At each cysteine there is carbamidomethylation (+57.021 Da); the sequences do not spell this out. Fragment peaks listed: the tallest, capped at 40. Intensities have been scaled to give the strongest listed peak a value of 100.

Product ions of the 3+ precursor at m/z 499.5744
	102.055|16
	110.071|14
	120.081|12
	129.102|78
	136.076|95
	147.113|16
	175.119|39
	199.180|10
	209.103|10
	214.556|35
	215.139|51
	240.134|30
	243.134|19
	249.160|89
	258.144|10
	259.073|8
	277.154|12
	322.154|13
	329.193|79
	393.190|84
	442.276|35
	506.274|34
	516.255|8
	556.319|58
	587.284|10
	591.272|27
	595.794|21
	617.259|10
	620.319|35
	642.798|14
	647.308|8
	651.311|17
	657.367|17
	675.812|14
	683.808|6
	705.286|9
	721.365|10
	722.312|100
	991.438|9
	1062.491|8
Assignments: {"393.190": "y3", "329.193": "y3-CH4SO", "556.319": "y5-CH4SO", "215.139": "a2", "175.119": "y1", "620.319": "y5", "442.276": "y4-CH4SO", "506.274": "y4", "243.134": "b2", "657.367": "y6-CH4SO", "102.055": "immonium E", "322.154": "y2", "721.365": "y6", "991.438": "b8", "647.308": "b5", "1062.491": "y9-CH4SO", "683.808": "y11-NH3(2+)"}
Rank 1: LEKEM[Oxidation]ETNIAM[Oxidation]R
Conf.: firm, 99%
Alternatives: n/a
PTMs: oxidation on M5 and oxidation on M11 | Formula: C60H105N17O23S2 | Calculated mass: 1495.7011 Da | Precursor error: +0.2 ppm | Matched intensity: 44% | Bond coverage: 8 of 11 | Precursor neutral mass: 1495.701 Da

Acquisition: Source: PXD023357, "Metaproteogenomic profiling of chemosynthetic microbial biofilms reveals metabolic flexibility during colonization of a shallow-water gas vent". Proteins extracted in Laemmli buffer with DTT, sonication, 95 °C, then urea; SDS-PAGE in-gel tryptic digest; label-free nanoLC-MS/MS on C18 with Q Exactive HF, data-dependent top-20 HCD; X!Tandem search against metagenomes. Sample conditions: organism: microbial mat metagenome (Epsilon- and Gammaproteobacteria); material: filamentous microbial biofilm; setting: shallow-water marine gas vent, about 3 m depth; extract: total protein, Laemmli buffer and urea, in-gel trypsin digest; method: label-free nanoLC-MS/MS, C18, Q Exactive HF, data-dependent acquisition. Enzyme used for proteolysis: trypsin.